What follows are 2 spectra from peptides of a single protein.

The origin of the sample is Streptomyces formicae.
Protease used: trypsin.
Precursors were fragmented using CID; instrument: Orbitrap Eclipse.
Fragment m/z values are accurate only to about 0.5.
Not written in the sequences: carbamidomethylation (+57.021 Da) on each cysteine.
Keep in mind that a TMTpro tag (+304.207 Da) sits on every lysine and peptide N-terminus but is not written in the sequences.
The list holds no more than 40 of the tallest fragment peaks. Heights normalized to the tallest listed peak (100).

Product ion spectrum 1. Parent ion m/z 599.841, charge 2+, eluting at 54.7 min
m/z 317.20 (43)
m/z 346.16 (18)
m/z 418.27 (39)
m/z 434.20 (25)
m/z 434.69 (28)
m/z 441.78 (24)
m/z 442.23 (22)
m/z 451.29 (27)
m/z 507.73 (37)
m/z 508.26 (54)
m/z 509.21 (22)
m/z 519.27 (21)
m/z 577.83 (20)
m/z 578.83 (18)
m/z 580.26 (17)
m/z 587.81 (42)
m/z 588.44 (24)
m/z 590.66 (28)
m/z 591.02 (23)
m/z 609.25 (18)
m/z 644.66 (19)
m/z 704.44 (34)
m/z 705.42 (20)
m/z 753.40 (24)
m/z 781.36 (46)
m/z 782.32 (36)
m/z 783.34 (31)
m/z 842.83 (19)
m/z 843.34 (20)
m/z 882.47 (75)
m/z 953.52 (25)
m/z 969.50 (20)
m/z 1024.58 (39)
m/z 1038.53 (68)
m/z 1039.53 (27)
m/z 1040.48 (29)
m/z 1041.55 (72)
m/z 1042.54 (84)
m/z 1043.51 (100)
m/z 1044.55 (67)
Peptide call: LTAYEAAR [0.99]
Assigned peaks:
| m/z | ion |
|---|---|
| 317.20 | y3 |
| 418.27 | b1 |
| 519.27 | b2 |
| 590.66 | prec-H2O++ |
| 609.25 | y5 |
| 753.40 | b4 |
| 781.36 | y7 |
| 882.47 | b5 |
| 953.52 | b6 |
| 1024.58 | b7 |

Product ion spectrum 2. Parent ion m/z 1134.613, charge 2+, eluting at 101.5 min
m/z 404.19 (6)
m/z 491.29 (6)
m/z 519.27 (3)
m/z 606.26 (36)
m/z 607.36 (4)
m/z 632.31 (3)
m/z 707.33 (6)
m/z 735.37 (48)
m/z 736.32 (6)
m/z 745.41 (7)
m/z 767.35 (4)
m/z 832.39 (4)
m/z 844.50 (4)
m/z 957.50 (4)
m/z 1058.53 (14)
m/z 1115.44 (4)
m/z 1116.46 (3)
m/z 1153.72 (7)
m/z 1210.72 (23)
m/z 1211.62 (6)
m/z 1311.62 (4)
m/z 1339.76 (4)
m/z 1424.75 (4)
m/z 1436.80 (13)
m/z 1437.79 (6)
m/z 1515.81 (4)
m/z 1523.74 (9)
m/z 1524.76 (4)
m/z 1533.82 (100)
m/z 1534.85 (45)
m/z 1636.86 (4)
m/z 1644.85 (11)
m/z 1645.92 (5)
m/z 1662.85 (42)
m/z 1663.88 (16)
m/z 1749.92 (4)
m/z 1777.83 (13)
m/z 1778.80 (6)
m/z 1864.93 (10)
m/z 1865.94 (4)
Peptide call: WDEPPEGPVLVLLDQTR [0.99]
Assigned peaks:
| m/z | ion |
|---|---|
| 404.19 | y3 |
| 491.29 | b1 |
| 519.27 | y4 |
| 606.26 | b2 |
| 607.36 | b2 M+1 |
| 632.31 | y5 |
| 707.33 | a3 |
| 735.37 | b3 |
| 736.32 | b3 M+1 |
| 745.41 | y6 |
| 767.35 | y14++ |
| 832.39 | b4 |
| 844.50 | y7 |
| 957.50 | y8 |
| 1058.53 | b6 |
| 1115.44 | b7 |
| 1116.46 | b7 M+1 |
| 1153.72 | y10 |
| 1210.72 | y11 |
| 1211.62 | y11 M+1 |
| 1311.62 | b9 |
| 1339.76 | y12 |
| 1424.75 | b10 |
| 1436.80 | y13 |
| 1437.79 | y13 M+1 |
| 1515.81 | y14-H2O |
| 1523.74 | b11 |
| 1524.76 | b11 M+1 |
| 1533.82 | y14 |
| 1534.85 | y14 M+1 |
| 1636.86 | b12 |
| 1644.85 | y15-H2O |
| 1662.85 | y15 |
| 1663.88 | y15 M+1 |
| 1749.92 | b13 |
| 1777.83 | y16 |
| 1778.80 | y16 M+1 |
| 1864.93 | b14 |
| 1865.94 | b14 M+1 |

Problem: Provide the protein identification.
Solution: Methylthioribose-1-phosphate isomerase (mtnA, A0A291Q9K0).

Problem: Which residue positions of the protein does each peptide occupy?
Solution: WDEPPEGPVLVLLDQTR (28-44), LTAYEAAR (222-229).

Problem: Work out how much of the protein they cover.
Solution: 6% (25 of 388 residues).